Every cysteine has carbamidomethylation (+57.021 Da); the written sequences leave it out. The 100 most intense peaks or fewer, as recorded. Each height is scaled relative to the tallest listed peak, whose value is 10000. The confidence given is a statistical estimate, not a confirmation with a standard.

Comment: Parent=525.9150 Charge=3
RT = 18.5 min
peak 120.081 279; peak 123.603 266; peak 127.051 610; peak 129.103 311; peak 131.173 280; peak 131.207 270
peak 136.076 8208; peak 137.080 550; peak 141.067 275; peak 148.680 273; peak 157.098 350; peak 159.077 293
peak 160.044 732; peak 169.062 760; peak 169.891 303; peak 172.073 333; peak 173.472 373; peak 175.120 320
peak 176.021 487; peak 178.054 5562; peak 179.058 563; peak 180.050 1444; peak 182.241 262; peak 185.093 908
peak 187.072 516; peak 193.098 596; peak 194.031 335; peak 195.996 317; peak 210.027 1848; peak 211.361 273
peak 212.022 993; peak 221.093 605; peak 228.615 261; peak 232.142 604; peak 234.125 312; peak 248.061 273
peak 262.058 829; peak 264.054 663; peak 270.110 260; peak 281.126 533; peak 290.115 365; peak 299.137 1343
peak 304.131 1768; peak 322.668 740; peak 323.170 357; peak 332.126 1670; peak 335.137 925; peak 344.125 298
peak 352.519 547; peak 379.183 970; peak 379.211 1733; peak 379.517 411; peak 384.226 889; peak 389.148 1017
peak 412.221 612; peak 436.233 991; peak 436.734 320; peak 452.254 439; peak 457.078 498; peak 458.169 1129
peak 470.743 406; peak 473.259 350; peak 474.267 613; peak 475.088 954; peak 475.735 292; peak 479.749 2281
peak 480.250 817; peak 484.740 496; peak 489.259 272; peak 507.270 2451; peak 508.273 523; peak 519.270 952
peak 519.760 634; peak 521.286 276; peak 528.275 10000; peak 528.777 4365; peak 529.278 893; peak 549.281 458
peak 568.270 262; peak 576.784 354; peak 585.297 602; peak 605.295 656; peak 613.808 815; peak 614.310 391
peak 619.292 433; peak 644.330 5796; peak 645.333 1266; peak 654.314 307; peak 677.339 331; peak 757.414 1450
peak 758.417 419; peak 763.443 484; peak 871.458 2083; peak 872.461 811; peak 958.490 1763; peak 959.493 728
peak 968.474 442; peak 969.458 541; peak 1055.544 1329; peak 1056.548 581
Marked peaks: 528.275 = y9(2+), 136.076 = imm Y, 644.330 = y5, 528.777 = y9(2+) isotope, 507.270 = y4, 479.749 = y8(2+), 871.458 = y7, 958.490 = y8, 379.211 = y3, 332.126 = b3-H2O, 757.414 = y6, 299.137 = NPS internal, 1055.544 = y9, 645.333 = y5 isotope, 389.148 = b4-H2O, 436.233 = y7(2+), 519.270 = y9-H2O(2+), 335.137 = YGN internal, 185.093 = PS internal, 529.278 = y9(2+) 2nd isotope, 480.250 = y8(2+) isotope, 613.808 = y11(2+), 872.461 = y7 isotope, 169.062 = b2-H2O, 322.668 = y5(2+), 959.493 = y8 isotope, 605.295 = y11-NH3(2+), 519.760 = y9-NH3(2+), 412.221 = PSNI internal, 221.093 = GY internal, 232.142 = y2, 585.297 = y10(2+), 193.098 = GY-CO internal, 1056.548 = y9 isotope, 137.080 = imm Y isotope, 281.126 = NPS-H2O internal, 508.273 = y4 isotope, 187.072 = b2, 549.281 = PSNIH internal, 758.417 = y6 isotope, 470.743 = y8-H2O(2+), 614.310 = y11(2+) isotope, 323.170 = y5(2+) isotope, 576.784 = y10-NH3(2+), 157.098 = PS-CO internal, 172.073 = GN internal, 677.339 = PSNIHQ internal, 436.734 = y7(2+) isotope, 175.120 = y1, 159.077 = a2, 120.081 = imm F, 489.259 = y4-H2O
Ranked matches: {"EGYGNPSNIHQFGR": 0.99}
Modifications: none | Calculated monoisotopic mass: 1574.7226 Da | Mass error: +0.4 ppm | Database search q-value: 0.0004 | Precursor neutral mass: 1574.723 Da | Residues whose order the peaks leave open: E1-G2

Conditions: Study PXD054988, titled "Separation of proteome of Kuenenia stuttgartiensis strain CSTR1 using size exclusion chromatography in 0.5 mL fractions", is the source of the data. The sample under study is from Candidatus Kuenenia stuttgartensis. French press lysis, SEC (Superdex 200, 100 mM ammonium bicarbonate), GAPDH internal standard, DTT/IAA, trypsin digestion, C18 desalting, nano-LC-MS/MS on Orbitrap Fusion, 60 min gradient. Experimental condition: run type: fraction series; strain: CSTR1; material: cell extract; extract: size exclusion fraction F18 (0.5 mL); fraction: F18. The proteins were cleaved with trypsin. Run on Orbitrap Fusion, fragmented with HCD.